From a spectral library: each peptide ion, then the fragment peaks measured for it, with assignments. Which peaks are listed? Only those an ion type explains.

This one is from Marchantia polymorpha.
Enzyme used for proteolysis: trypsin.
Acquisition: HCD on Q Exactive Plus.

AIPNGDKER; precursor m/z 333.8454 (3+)
157.1334; 1.000 [a2]
408.2032; 0.560 [y7++]
718.3462; 0.493 [y6]
604.3026; 0.323 [y5]
432.2560; 0.226 [y3]
399.6905; 0.216 [y7-NH3++]
175.1186; 0.201 [y1]
185.1281; 0.171 [b2]
359.6762; 0.171 [y6++]
701.3222; 0.164 [y6-NH3]
212.1024; 0.115 [internal PN]
184.1078; 0.073 [internal PN-CO]
272.4709; 0.065 [y7+++]
399.1981; 0.060 [y7-H2O++]
351.1621; 0.052 [y6-NH3++]
547.2856; 0.049 [y4]
302.6558; 0.047 [y5++]
304.1607; 0.041 [y2]
269.1235; 0.029 [internal PNG]
Estimated probability: 99%

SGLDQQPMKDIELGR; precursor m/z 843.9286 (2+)
1058.5652; 1.000 [y9]
175.1181; 0.215 [y1]
835.4128; 0.194 [precursor-NH3++]
649.3339; 0.156 [y11-NH3++]
715.3600; 0.156 [y12++]
657.8424; 0.154 [y11++]
587.3500; 0.145 [y5]
702.3732; 0.126 [y6]
345.2248; 0.122 [y3]
501.2336; 0.111 [b5]
648.8369; 0.092 [y11-H2O++]
629.2890; 0.078 [b6]
585.3049; 0.078 [y10-NH3++]
1100.4996; 0.069 [b10]
1186.6125; 0.069 [y10]
484.2076; 0.068 [b5-NH3]
1169.6068; 0.064 [y10-NH3]
1342.6305; 0.061 [b12]
830.4828; 0.056 [y7]
373.1710; 0.055 [b4]
244.0925; 0.054 [internal DQ]
258.1444; 0.050 [b3]
Estimated probability: 99%